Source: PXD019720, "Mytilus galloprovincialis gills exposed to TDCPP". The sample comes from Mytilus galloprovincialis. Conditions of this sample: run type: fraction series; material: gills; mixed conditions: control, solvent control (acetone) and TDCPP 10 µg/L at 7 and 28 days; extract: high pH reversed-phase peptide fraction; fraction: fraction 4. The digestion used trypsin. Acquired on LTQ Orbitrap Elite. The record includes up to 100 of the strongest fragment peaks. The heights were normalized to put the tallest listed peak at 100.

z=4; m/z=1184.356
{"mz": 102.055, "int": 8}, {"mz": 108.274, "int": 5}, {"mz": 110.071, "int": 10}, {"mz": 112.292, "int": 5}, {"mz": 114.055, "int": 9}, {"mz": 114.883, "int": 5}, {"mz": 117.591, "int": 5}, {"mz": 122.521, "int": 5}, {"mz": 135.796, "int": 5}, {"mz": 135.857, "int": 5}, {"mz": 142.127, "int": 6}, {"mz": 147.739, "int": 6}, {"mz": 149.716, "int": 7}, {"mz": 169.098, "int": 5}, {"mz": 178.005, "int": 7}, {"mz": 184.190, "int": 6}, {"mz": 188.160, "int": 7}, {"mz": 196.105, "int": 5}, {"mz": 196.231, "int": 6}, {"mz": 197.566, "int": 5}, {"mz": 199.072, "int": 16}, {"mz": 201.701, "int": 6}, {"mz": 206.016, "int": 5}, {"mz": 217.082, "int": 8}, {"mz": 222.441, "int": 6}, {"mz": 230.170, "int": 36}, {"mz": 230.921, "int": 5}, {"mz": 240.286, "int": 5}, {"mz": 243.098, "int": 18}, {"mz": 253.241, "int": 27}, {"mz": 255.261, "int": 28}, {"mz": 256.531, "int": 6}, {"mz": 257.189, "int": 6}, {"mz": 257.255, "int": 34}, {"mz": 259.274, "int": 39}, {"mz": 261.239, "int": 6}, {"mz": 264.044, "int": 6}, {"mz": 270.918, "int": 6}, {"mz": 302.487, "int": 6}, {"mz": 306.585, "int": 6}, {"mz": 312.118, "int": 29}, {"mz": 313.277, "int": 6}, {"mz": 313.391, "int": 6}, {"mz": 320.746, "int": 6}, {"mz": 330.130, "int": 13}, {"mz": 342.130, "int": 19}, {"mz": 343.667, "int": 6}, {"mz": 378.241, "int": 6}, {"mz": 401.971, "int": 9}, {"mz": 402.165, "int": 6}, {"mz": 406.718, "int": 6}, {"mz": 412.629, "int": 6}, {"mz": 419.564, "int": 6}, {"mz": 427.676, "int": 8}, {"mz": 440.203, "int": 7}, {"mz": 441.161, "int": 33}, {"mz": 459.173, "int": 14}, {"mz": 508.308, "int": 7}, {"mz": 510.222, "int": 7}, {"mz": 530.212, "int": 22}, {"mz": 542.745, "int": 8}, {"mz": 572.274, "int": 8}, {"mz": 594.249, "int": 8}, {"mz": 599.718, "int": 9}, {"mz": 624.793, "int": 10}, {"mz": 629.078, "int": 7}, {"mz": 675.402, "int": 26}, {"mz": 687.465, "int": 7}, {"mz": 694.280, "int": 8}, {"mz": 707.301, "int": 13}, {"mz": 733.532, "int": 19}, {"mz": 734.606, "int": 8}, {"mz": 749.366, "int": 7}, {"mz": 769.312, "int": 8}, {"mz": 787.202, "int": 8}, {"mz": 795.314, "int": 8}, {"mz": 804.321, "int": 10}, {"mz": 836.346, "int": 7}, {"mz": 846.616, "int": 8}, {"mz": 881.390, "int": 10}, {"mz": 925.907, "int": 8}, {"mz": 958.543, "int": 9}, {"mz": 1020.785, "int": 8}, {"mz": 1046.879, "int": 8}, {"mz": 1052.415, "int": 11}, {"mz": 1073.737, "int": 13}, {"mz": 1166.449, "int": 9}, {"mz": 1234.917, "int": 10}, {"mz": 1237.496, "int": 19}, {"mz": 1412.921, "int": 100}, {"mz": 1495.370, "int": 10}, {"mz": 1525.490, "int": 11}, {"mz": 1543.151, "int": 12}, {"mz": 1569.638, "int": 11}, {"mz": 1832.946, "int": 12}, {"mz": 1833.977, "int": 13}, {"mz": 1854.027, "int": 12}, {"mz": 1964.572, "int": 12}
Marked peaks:
| m/z | ion |
|---|---|
| 733.532 | y2 |
| 846.616 | y3 |
| 1073.737 | y5 |
| 1412.921 | y8 |
| 114.055 | b1 |
| 243.098 | b2 |
| 330.130 | b3 |
| 459.173 | b4 |
| 530.212 | b5 |
| 312.118 | b3-H2O |
| 441.161 | b4-H2O |
| 795.314 | b8-NH3 |
| 342.130 | internal PED |
| 402.165 | internal SEAN |
| 510.222 | internal PAPED |
| 675.402 | internal PGYK[TMT6plex] |
| 707.301 | internal PEDVHE |
| 102.055 | imm. E |
| 110.071 | imm. H |
| 230.170 | tag ion |
Proposed sequence: [Acetyl]-AESEANPAPEDVHEEDTNAPGYK[TMT6plex]PPEFEPLENILK[TMT6plex]K[TMT6plex]
Certainty: high
Monoisotopic mass: 4733.3957 Da
Cleavages seen: 9 of 35
Protein match: Rho GDP-dissociation inhibitor 3 (MGAL_10B057277, A0A8B6CJ27)
Species: Mytilus galloprovincialis
Measured neutral mass: 4733.395 Da